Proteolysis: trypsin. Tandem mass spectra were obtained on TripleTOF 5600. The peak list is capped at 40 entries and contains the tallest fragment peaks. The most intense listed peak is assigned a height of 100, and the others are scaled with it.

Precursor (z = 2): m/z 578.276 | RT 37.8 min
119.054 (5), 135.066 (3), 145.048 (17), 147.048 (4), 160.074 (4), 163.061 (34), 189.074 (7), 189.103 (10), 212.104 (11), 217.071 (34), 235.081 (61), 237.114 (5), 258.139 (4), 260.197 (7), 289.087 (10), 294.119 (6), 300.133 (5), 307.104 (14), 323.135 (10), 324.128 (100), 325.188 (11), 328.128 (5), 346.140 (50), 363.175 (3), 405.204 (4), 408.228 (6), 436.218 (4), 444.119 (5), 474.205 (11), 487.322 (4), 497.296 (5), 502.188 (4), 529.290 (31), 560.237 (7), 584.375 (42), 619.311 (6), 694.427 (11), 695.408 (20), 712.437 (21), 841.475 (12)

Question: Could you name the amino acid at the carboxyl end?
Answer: K (lysine).

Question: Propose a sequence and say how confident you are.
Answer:
  S(+79.97)FEQPNLLK (0.99)

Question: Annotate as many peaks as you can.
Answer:
y2 +LK 260.197
y4 +NL 487.322
y5 +P 584.375
y6 +Q 712.437
y7 +E 841.475
b3 +S(+79.97)FE 444.119
y6-NH3 695.408
b3-H3PO4 346.140
b4-H3PO4 474.205
precursor-H3PO4++ 529.290
int PNL 325.188